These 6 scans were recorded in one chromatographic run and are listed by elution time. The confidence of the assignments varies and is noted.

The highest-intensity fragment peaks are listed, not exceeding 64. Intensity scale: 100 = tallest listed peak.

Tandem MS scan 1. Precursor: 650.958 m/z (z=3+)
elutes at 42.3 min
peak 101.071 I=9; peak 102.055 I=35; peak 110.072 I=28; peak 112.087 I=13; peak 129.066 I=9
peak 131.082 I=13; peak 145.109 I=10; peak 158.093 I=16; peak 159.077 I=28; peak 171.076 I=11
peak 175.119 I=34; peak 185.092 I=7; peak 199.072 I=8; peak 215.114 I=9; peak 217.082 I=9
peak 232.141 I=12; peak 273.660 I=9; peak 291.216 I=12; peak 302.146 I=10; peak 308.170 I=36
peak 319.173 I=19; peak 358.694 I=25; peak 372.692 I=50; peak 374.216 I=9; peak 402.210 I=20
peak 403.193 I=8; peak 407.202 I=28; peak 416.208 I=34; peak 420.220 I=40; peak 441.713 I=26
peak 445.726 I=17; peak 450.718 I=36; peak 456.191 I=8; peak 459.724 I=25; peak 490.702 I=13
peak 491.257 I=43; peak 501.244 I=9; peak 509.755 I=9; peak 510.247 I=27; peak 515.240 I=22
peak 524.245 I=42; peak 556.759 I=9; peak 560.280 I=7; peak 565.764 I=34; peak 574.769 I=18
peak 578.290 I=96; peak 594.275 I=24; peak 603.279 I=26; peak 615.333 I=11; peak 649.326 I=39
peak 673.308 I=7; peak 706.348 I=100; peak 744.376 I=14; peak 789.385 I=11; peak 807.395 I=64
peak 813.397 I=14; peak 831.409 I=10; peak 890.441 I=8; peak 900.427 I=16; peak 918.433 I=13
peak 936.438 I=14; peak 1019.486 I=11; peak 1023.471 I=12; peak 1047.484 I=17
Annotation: 175.119 y(1) +R, 319.173 y(3) +SG, 420.220 y(4) +T, 491.257 y(5) +A, 578.290 y(6) +S, 649.326 y(7) +A, 706.348 y(8) +G, 807.395 y(9) +T, 232.141 b(1) +[+144.1021]-S, 273.660 b(4)^2 +RTG, 158.093 y(1)-NH3, 215.114 y(2)-NH3, 302.146 y(3)-NH3, 402.210 y(4)-H2O, 403.193 y(4)-NH3, 560.280 y(6)-H2O, 789.385 y(9)-H2O, 615.333 b(5)-H3PO4, 308.170 b(5)-H3PO4^2, 744.376 b(6)-H3PO4, 372.692 b(6)-H3PO4^2, 831.409 b(7)-H3PO4, 416.208 b(7)-H3PO4^2, 456.191 b(7)-H2O^2, 918.433 b(8)-H3PO4, 459.724 b(8)-H3PO4^2, 129.066 int(GA), 131.082 int(TG-CO), 159.077 int(TG), 199.072 int(ES-H2O), 217.082 int(ES), 101.071 imm(Q), 102.055 imm(E), 112.087 imm(R-NH3), 145.109 intact tag
Call: [+144.1021]-SRTGS[+79.9663]ESSQTGASATSGR [fairly confident, 95%]
Order not shown by the fragments: R2-G4, S5-Q9, S16-G17

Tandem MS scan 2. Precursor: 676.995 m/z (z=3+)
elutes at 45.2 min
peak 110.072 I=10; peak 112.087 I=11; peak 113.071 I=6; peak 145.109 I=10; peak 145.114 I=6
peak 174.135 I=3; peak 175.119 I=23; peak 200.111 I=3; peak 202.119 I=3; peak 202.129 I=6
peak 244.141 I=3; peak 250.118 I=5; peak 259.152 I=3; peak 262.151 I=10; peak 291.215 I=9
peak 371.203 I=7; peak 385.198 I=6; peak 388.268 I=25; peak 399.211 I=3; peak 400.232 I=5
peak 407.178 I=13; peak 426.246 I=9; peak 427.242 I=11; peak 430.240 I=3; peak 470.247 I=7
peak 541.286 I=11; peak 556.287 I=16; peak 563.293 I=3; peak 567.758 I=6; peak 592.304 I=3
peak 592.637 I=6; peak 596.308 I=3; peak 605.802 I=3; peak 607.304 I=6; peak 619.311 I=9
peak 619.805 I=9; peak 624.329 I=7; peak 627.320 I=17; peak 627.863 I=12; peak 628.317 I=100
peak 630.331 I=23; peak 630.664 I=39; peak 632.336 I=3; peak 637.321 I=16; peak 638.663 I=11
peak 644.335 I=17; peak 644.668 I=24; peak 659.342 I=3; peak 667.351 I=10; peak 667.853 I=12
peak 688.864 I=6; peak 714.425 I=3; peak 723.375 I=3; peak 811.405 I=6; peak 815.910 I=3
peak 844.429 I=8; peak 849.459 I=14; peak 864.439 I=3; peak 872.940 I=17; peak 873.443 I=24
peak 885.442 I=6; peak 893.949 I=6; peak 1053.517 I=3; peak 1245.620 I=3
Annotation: 175.119 y(1) +R, 262.151 y(2) +S, 371.203 y(6)^2, 202.129 b(1) +[+144.1021]-G, 259.152 b(2) +G, 427.242 b(4) +PA, 556.287 b(5) +E, 627.320 b(6) +A, 811.405 b(8) +PS, 244.141 y(2)-H2O, 174.135 a(1), 112.087 imm(R-NH3), 145.109 intact tag
Call: [+144.1021]-GGPAEAPSPRGS[+79.9663]PRPESR [tentative, 55%] or [+144.1021]-GGPAEAPS[+79.9663]PRGSPRPESR [tentative, 40%]
These differ only in where the modification sits.

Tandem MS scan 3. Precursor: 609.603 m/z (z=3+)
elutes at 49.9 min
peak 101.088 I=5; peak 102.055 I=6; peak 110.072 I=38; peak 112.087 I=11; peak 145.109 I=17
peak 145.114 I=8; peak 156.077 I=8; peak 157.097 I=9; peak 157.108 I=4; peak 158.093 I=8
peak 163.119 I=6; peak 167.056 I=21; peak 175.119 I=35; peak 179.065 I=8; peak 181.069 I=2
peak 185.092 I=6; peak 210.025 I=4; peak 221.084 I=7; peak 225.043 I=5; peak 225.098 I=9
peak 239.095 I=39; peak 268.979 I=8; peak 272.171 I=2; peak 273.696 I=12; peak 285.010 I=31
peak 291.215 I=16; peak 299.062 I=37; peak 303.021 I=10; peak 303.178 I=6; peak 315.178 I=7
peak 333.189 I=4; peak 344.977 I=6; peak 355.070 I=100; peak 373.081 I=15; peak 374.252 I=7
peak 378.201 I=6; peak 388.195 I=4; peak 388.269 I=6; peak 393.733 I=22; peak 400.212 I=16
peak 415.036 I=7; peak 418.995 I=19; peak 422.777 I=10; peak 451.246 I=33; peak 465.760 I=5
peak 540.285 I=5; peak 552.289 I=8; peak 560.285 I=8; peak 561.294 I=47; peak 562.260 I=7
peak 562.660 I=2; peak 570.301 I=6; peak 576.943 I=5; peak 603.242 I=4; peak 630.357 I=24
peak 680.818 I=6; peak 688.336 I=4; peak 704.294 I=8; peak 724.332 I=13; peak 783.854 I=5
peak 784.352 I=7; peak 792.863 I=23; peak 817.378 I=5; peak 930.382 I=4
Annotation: 175.119 y(1) +R, 333.189 y(3) +SA, 630.357 y(6) +PSI, 393.733 y(7)^2 +R, 451.246 y(8)^2 +D, 157.108 y(1)-H2O, 158.093 y(1)-NH3, 315.178 y(3)-H2O, 680.818 y(13)-H3PO4^2, 724.332 y(14)-H3PO4^2, 576.943 p-H3PO4^3, 110.072 imm(H), 112.087 imm(R-NH3), 145.109 intact tag
Call: [+144.1021]-HSS[+79.9663]GSMDDRPSISAR [tentative, 55%] or [+144.1021]-HSSGS[+79.9663]MDDRPSISAR [doubtful, 30%] or [+144.1021]-HS[+79.9663]SGSMDDRPSISAR [doubtful, 15%]
These differ only in where the modification sits.

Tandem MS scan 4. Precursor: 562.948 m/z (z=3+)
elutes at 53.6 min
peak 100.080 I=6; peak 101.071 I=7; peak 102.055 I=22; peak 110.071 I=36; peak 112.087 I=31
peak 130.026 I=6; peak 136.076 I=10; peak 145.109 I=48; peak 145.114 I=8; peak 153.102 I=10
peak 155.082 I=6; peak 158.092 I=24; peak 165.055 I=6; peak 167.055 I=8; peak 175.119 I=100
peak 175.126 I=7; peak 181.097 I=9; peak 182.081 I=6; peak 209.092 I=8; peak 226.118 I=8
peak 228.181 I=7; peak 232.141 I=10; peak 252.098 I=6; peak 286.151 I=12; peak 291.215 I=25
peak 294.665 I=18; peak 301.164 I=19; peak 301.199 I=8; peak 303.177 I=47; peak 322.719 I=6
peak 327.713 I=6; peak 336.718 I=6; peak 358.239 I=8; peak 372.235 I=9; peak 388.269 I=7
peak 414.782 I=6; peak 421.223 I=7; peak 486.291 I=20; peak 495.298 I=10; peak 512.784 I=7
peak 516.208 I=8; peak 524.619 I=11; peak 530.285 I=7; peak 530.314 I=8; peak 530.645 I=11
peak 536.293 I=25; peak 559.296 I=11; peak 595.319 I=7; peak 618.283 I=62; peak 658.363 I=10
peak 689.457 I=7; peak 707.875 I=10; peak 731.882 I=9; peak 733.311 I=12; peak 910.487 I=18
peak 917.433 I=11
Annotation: 175.119 y(1) +R, 303.177 y(2) +Q, 618.283 y(5) +GEE, 733.311 y(6) +D, 917.433 y(8) +AI, 595.319 y(9)^2 +K[+144.1021], 232.141 b(1) +[+144.1021]-S, 421.223 b(5)^2, 158.092 y(1)-NH3, 286.151 y(2)-NH3, 301.164 b(2)-H3PO4, 336.718 b(4)-H3PO4^2, 372.235 b(5)-H3PO4^2, 486.291 b(7)-H3PO4^2, 707.875 b(11)-H3PO4^2, 530.285 p-H3PO4^3, 101.071 imm(Q), 102.055 imm(E), 112.087 imm(R-NH3), 145.109 intact tag
Call: [+144.1021]-SS[+79.9663]VK[+144.1021]AIDGEEQR [fairly confident, 90%] or [+144.1021]-S[+79.9663]SVK[+144.1021]AIDGEEQR [doubtful, 10%]
These differ only in where the modification sits.
Order not shown by the fragments: S2-V3, G8-E10

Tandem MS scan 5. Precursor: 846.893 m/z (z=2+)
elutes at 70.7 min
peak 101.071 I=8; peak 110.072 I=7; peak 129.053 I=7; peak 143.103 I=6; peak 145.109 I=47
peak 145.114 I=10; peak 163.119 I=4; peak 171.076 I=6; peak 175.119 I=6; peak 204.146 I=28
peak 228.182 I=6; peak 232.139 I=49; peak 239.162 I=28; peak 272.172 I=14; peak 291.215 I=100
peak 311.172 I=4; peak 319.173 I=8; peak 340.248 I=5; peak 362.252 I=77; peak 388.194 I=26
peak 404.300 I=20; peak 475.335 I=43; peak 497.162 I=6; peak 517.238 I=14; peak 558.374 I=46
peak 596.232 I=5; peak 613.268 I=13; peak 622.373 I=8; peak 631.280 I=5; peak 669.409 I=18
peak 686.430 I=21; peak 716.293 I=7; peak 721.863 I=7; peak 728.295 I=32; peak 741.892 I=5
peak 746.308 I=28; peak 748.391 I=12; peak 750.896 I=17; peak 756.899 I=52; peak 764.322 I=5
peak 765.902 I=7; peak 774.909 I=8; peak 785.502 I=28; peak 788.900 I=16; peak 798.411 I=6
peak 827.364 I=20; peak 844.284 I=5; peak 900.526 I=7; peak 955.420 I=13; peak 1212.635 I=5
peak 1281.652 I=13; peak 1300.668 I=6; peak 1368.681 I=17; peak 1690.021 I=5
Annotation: 291.215 y(1) +K[+144.1021], 362.252 y(2) +A, 475.335 y(3) +L, 622.373 y(4) +M[+15.9949], 232.139 b(1) +[+144.1021]-S, 319.173 b(2) +S, 844.284 b(6), 558.374 y(4)-CH4SO, 686.430 y(5)-CH4SO, 785.502 y(6)-CH4SO, 900.526 y(7)-CH4SO, 388.194 b(3)-H3PO4, 517.238 b(4)-H3PO4, 631.280 b(5)-H3PO4, 746.308 b(6)-H3PO4, 204.146 a(1), 101.071 imm(Q), 145.109 intact tag
Call: [+144.1021]-SSS[+79.9663]ENDVQM[+15.9949]LAK[+144.1021] [confident, 98%]
Order not shown by the fragments: S3-D6, V7-Q8

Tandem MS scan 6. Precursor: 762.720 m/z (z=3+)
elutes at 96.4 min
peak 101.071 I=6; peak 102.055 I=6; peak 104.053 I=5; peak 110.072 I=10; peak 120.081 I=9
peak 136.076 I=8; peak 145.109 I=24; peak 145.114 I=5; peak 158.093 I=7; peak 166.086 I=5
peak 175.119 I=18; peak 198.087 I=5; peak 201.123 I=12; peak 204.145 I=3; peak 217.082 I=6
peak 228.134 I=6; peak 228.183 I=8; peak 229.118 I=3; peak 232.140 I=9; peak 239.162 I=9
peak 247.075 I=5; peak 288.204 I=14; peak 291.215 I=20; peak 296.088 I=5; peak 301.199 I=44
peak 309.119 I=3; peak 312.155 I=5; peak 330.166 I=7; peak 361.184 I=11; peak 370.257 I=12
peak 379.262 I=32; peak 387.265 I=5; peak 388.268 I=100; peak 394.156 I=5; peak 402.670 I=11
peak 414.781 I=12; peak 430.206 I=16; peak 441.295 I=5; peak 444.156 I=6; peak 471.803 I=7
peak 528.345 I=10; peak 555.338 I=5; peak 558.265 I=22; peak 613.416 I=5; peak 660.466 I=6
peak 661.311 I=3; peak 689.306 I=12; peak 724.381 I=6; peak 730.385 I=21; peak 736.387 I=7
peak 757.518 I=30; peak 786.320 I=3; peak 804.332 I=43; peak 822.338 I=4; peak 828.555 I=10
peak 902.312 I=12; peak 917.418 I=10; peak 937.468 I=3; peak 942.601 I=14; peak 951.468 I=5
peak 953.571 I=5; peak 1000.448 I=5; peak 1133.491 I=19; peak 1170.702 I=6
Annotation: 291.215 y(1) +K[+144.1021], 388.268 y(2) +P, 660.466 y(3) +K[+144.1021], 757.518 y(4) +P, 379.262 y(4)^2, 828.555 y(5) +A, 414.781 y(5)^2, 942.601 y(6) +N, 471.803 y(6)^2, 528.345 y(7)^2 +I, 1170.702 y(8) +D, 232.140 b(1) +[+144.1021]-S, 361.184 b(2) +E, 902.312 b(6), 370.257 y(2)-H2O, 430.206 b(3)-H3PO4, 558.265 b(4)-H3PO4, 689.306 b(5)-H3PO4, 804.332 b(6)-H3PO4, 917.418 b(7)-H3PO4, 1133.491 b(9)-H3PO4, 204.145 a(1), 201.123 int(DI-CO), 217.082 int(TD), 228.134 int(IN), 229.118 int(DI), 247.075 int(MD), 312.155 int(DIT-H2O), 330.166 int(DIT), 441.295 int(APK[+144.1021]), 555.338 int(NAPK[+144.1021]), 101.071 imm(Q), 102.055 imm(E), 104.053 imm(M), 145.109 intact tag
Call: [+144.1021]-SES[+79.9663]QMDITDINAPK[+144.1021]PK[+144.1021] [confident, 99%]
Order not shown by the fragments: S3-D6, I7-T8

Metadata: Sample source (organism): Mus musculus. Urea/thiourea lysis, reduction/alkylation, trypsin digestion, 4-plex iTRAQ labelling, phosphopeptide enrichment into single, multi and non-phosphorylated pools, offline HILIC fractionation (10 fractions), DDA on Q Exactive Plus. The sample: material: primary astrocytes; extract: singly phosphorylated peptides; fraction: 2. Digestion enzyme: trypsin.